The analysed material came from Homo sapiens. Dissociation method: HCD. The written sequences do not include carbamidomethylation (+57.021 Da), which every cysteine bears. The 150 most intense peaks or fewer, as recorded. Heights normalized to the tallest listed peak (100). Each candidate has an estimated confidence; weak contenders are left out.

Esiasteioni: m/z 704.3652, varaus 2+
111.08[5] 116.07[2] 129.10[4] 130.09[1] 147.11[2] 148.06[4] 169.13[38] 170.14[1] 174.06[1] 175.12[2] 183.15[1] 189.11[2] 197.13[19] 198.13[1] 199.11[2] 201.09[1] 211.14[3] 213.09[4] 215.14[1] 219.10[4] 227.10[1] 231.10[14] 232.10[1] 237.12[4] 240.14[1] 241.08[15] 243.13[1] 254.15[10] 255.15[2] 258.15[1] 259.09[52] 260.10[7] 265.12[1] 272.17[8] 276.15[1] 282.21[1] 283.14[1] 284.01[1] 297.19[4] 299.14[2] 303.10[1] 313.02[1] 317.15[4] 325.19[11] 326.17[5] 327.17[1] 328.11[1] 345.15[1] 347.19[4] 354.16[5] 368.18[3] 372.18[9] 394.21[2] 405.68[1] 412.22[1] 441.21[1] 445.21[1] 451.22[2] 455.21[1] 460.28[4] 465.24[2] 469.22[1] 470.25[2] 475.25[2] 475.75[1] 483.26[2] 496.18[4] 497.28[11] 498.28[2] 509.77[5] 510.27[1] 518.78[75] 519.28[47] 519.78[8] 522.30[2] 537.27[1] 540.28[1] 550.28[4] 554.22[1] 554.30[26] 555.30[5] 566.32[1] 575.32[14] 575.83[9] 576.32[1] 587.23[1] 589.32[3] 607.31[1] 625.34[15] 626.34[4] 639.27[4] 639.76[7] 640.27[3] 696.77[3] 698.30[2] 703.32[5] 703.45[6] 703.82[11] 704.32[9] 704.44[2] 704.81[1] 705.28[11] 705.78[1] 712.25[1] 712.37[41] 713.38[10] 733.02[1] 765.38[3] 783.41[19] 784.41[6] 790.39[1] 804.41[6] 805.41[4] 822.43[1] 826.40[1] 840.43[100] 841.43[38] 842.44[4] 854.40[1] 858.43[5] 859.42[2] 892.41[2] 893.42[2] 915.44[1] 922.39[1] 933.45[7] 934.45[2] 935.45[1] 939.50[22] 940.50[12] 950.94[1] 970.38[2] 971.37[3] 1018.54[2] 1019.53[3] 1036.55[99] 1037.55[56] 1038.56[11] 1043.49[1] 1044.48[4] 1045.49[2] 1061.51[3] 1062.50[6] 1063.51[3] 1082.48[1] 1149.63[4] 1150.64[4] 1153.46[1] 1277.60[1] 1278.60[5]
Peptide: EELPVGASAGPQPR [0.99]
Modifications: none; Mass error: +0.3 ppm; Intensity explained: 78%; Bond coverage: 11 of 13; Protein: Beta-taxilin (TXLNB, Q8N3L3); Observed mass: 1406.716 Da
Assignments: internal-PV-28 (169.13), internal-PV-28 M+1 (170.14), y1 (175.12), internal-LP-28 (183.15), internal-PV (197.13), internal-PV M+1 (198.13), internal-LP (211.14), internal-EL-28 (215.14), a2 (231.10), a2 M+1 (232.10), b2-18 (241.08), internal-EL (243.13), internal-PVG (254.15), y2-17 (255.15), b2 (259.09), b2 M+1 (260.10), y2 (272.17), internal-GPQ (283.14), internal-PVGA (325.19), b3-18 (354.16), b3 (372.18), internal-PVGAS (412.22), b4-18 (451.22), b4 (469.22), y10^2 (470.25), internal-PVGASA (483.26), y4 (497.28), y4 M+1 (498.28), y11-18^2 (509.77), y11-18^2 M+1 (510.27), y11^2 (518.78), y11^2 M+1 (519.28), y11^2 M+2 (519.78), y5-17 (537.27), b5-18 (550.28), y5 (554.30), y5 M+1 (555.30), y12-18^2 (566.32), y12^2 (575.32), y12^2 M+1 (575.83), y12^2 M+2 (576.32), b6-18 (607.31), y6 (625.34), y6 M+1 (626.34), y7 (712.37), y7 M+1 (713.38), y8 (783.41), y8 M+1 (784.41), y9 (840.43), y9 M+1 (841.43), y9 M+2 (842.44), y10 (939.50), y10 M+1 (940.50), y11-18 (1018.54), y11-17 (1019.53), y11 (1036.55), y11 M+1 (1037.55), y11 M+2 (1038.56), y12 (1149.63)